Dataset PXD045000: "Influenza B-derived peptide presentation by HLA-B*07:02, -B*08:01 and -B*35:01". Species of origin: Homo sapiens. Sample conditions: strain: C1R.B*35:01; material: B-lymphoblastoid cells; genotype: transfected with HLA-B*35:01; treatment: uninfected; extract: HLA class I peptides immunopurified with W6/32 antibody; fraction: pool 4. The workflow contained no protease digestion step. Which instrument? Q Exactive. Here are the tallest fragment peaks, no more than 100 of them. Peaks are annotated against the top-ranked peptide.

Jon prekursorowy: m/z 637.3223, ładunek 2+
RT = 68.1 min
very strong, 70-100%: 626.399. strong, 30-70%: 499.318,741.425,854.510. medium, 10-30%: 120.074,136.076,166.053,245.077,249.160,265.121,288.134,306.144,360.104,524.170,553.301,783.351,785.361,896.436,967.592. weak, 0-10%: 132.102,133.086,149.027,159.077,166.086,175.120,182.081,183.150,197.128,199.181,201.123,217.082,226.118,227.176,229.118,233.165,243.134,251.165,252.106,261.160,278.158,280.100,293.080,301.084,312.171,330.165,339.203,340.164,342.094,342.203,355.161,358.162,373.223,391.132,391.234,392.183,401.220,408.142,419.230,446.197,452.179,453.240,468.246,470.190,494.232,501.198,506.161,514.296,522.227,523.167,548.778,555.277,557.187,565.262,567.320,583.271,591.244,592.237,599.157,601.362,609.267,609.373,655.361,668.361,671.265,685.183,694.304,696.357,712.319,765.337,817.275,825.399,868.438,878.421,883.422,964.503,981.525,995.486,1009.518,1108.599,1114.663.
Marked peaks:
| m/z | ion |
|---|---|
| 166.053 | y1+ |
| 265.121 | y2+ |
| 339.203 | b3+ |
| 468.246 | b4+ |
| 583.271 | b5+ |
| 696.357 | b6+ |
| 825.399 | b7+ |
| 896.436 | b8+ |
| 1009.518 | b9+ |
| 201.123 | y2-CH4SO+ |
| 565.262 | b5-H2O+ |
| 878.421 | b8-H2O+ |
| 183.150 | a2+ |
| 555.277 | a5+ |
| 668.361 | a6+ |
| 868.438 | a8+ |
| 981.525 | a9+ |
Sequences that fit: {"LPQEDLEALVM(ox)": 0.90}
Elemental formula: C55H92N12O20S | Calculated mass: 1272.6272 Da | Explained intensity: 17% | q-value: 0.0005